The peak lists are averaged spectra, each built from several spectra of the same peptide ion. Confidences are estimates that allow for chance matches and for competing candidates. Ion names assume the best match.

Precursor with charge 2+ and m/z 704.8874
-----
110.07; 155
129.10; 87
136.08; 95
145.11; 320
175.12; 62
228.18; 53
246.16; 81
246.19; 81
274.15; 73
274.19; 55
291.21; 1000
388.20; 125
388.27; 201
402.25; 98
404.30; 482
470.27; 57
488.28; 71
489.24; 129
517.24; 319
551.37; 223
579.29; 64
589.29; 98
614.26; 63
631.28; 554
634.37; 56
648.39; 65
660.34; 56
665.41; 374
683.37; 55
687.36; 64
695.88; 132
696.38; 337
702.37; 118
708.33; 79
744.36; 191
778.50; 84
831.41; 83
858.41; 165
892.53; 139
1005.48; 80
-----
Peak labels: 291.21 (y1), 404.30 (y2), 551.37 (y3), 665.41 (y4), 778.50 (y5), 892.53 (y6), 274.15 (b1), 388.20 (b2), 517.24 (b3), 631.28 (b4), 744.36 (b5), 858.41 (b6), 1005.48 (b7), 274.19 (y1-NH3), 648.39 (y4-NH3), 614.26 (b4-NH3), 246.16 (a1), 489.24 (a3), 695.88 (prec-H2O 2+), 696.38 (prec-NH3 2+), 488.28 (internal-INFL), 145.11 (intact tag)
Assignment: [iTRAQ4plex]-ENENINFLK[iTRAQ4plex] - 99%
Modified residues: an iTRAQ 4-plex tag on the N-terminus and an iTRAQ 4-plex tag on K9; Elemental formula: C57[13C]6H101N15[15N]2O19; Share of listed intensity explained: 76%; Backbone bonds with an ion: 8 of 8; Residues the ladder does not order: none

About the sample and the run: Species: Plasmodium falciparum. Fragmentation was done with HCD.